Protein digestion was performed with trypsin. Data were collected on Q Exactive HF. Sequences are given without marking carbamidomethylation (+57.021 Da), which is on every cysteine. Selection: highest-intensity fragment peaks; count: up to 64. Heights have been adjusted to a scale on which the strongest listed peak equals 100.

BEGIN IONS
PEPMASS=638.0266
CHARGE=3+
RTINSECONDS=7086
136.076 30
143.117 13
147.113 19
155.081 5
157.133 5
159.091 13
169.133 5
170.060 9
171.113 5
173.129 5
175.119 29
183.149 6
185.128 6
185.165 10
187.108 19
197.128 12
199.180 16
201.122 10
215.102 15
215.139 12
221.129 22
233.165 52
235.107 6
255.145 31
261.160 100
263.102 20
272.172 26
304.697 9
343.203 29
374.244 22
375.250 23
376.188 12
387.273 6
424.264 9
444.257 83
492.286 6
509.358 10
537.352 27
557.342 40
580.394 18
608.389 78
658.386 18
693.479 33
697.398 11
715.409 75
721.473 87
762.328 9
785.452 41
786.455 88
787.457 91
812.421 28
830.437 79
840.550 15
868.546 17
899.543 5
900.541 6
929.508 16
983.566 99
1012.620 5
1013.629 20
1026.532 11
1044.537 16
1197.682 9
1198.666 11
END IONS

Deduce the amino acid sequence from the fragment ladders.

The precursor is at m/z 638.0266, its charge is 3+, and its neutral mass is 1911.058 Da.

The y series is read from the C-terminus and starts from water plus a proton (19.018):
y1 175.119: +156.101 = R
y2 272.172: +97.053 = P
y3 343.203: +71.031 = A
y4 444.257: +101.054 = T
y5 557.342: +113.085 = L/I
y6 658.386: +101.044 = T
y7 715.409: +57.023 = G
y8 830.437: +115.028 = D
y9 929.508: +99.071 = V
y10 1044.537: +115.029 = D
From the last y ion to the whole peptide (MH+): 867.53 = a gap (residues unknown)

b ladder as read from the N-terminus, with a proton (1.007) as the base:
b? 424.264: +423.257 = a gap (residues unknown)
b? 537.352: +113.088 = L/I
b? 608.389: +71.037 = A
b? 721.473: +113.084 = L/I
b? 868.546: +147.073 = F
b? 983.566: +115.020 = D

Result: [gap 423.257]LALFDVDGTLTAPR, incomplete where a mass is shown. Each L may be isoleucine.

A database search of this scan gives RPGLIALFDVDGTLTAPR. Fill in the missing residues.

Gap 423.257 -> RPGL (423.259)
Calculated mass 1911.058 Da; observed 1911.058 Da.

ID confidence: 0.99
Matched peaks:
261.160	LF internal
983.566	b9+
721.473	b7+
444.257	y4+
830.437	y8+
608.389	b6+
715.409	y7+
233.165	LF-CO internal
557.342	y5+
693.479	a7+
255.145	y2-NH3+
175.119	y1+
343.203	y3+
812.421	y8-H2O+
537.352	b5+
272.172	y2+
263.102	FD internal
187.108	DV-CO internal
580.394	a6+
658.386	y6+
868.546	b8+
929.508	y9+
1044.537	y10+
215.102	DV internal
840.550	a8+
143.117	GL-CO internal
376.188	LFD internal
215.139	TL internal
197.128	TL-H2O internal
697.398	y7-H2O+
1026.532	y10-H2O+
509.358	a5+
304.697	b6++
424.264	b4+
1197.682	b11+
185.128	IA internal
492.286	b9++
235.107	FD-CO internal
155.081	PG internal
171.113	GL internal
157.133	IA-CO internal